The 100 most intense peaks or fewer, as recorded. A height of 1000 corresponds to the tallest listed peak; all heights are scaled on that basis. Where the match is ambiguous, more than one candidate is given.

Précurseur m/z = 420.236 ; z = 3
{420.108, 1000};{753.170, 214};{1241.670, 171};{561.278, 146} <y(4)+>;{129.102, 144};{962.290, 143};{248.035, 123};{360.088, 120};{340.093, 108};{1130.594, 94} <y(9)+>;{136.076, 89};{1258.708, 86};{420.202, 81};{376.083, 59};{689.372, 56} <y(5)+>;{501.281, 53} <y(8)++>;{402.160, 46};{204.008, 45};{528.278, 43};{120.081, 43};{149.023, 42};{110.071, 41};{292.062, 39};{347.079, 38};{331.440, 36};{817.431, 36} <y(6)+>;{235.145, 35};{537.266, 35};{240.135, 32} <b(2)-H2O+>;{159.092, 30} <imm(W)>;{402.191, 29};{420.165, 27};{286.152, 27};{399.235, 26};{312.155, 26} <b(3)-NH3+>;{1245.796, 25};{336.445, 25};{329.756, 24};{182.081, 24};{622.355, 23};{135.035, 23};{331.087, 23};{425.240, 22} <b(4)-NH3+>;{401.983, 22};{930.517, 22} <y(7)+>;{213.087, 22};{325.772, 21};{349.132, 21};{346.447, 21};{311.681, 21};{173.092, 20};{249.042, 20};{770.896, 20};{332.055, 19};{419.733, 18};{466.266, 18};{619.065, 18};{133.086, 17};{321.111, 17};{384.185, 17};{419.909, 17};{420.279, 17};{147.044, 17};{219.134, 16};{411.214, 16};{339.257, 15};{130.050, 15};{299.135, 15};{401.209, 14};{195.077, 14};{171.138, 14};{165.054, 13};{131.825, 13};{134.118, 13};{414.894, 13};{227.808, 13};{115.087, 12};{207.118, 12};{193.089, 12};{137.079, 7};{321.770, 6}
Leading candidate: KEALQKAREW
Conf.: 99%
Elemental formula: C56H91N17O16 | Calculated monoisotopic mass: 1257.6830 Da | Bond coverage: 6 of 9 | Source protein: Lysine-specific demethylase 5A (KDM5A, P29375) | Species: Homo sapiens | Neutral mass: 1257.686 Da | Stretches of unproven order: A7-W10

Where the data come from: Organism(s): Homo sapiens. Recorded for this sample: material: primary tumor tissue (colon); clinical group: colorectal signet ring cell carcinoma; extract: HLA class I peptides (W6/32 immunoprecipitation). Keep in mind that nobody digested this sample with a protease before measuring it. The mass spectrometer used for acquisition was Orbitrap Ascend.